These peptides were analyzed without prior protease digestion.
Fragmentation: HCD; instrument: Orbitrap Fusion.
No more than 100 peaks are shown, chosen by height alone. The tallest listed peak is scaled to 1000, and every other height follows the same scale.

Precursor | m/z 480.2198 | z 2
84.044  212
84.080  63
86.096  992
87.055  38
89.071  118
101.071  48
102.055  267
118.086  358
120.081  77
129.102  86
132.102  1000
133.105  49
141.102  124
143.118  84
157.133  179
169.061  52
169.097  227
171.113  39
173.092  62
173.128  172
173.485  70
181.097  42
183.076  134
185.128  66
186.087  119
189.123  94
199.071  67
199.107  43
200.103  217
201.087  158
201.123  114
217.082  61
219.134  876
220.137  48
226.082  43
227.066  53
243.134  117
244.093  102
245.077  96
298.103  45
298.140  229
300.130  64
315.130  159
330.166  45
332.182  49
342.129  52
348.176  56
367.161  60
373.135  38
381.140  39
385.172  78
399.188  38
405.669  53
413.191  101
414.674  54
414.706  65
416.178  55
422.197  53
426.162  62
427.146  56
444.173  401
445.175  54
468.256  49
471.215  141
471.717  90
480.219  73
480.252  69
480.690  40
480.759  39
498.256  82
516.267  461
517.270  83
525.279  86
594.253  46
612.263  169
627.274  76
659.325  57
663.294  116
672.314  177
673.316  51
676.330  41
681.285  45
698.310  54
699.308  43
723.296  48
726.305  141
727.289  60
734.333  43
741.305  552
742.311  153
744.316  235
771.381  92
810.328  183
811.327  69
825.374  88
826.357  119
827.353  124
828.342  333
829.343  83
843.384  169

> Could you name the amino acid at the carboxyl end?
Leucine or isoleucine (L/I).

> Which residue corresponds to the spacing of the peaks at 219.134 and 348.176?
The interval measures 129.042 and matches glutamate (E), residue mass 129.043.

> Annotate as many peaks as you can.
ion	m/z
y1	132.102
imm L/I	86.096
y2	219.134
b7	741.305
y5	516.267
b4	444.173
b8	828.342
imm E	102.055
internal EPA	298.140
internal PA	169.097
b2	200.103
imm E-H2O	84.044
b8-H2O	810.328
b6	612.263
b3	315.130
internal AE	201.087
b7 iso1	742.311
p-H2O 2+	471.215
b2-NH3	183.076
internal PA-CO	141.102
y2-H2O	201.123
internal QD	244.093
internal DE	245.077
p-H2O 2+ iso1	471.717
y5 iso1	517.270
b8 iso1	829.343
y5-H2O	498.256
internal PAES	385.172
p 2+	480.219
b8-H2O iso1	811.327
internal ES-H2O	199.071
internal AE-CO	173.092
b4-H2O	426.162
internal ES	217.082
y3	348.176
b4-NH3	427.146
a4	416.178
b4 iso1	445.175
internal DE-H2O	227.066
internal DEP	342.129
y1 iso1	133.105
y2 iso1	220.137
b7-H2O	723.296
imm Q	101.071
b6-H2O	594.253
y3-H2O	330.166
b3-NH3	298.103
internal QDE	373.135

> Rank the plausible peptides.
AQDEPAESL (near certain, 99%)
Likely co-fragmented peptide: GQNPTEAEL (2+), giving b2 186.087, b3 300.130, y3 332.182, b6 627.274, y6 659.325, b7 698.310, b8 827.353